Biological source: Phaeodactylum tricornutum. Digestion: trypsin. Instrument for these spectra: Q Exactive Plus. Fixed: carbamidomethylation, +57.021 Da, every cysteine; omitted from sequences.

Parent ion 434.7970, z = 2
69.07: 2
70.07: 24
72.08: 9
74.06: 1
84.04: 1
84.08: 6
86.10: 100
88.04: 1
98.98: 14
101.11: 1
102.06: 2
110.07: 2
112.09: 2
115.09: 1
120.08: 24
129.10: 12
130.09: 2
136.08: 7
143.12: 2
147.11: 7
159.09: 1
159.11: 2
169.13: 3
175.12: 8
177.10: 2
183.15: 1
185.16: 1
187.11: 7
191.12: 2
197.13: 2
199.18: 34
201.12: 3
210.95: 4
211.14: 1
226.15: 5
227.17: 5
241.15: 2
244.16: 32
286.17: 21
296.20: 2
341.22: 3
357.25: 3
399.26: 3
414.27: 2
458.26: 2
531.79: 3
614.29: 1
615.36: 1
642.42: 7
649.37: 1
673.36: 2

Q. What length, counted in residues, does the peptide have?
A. It has 8 residues.

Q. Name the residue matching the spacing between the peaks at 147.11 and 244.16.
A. The spacing of 97.05 matches proline (P), whose residue mass is 97.05.

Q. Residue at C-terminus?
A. Lysine (K)

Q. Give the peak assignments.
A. 147.11 -> y(1), 244.16 -> y(2), 357.25 -> y(3), 642.42 -> y(6), 227.17 -> b(2), 129.10 -> y(1)-18, 130.09 -> y(1)-17, 226.15 -> y(2)-18, 296.20 -> b(3)-18, 199.18 -> a(2), 159.11 -> SV-28 internal, 183.15 -> IP-28 internal, 187.11 -> SV internal, 201.12 -> IS internal, 211.14 -> IP internal, 286.17 -> SVV internal, 399.26 -> ISVV internal, 70.07 -> Imm-P, 72.08 -> Imm-V, 84.08 -> Imm-K-17, 86.10 -> Imm-L/I, 101.11 -> Imm-K

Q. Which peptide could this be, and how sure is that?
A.
1. LISVVIPK: 0.98

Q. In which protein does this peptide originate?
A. RRM domain-containing protein (PTTT1_LOCUS26338, A0A8J9SAI6), residues 50 to 57.

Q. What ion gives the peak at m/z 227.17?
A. Identity of m/z 227.17: b(2) - the first 2 residues (LI), charge 1+.

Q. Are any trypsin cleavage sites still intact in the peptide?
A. There are none.

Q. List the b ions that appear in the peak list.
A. b2.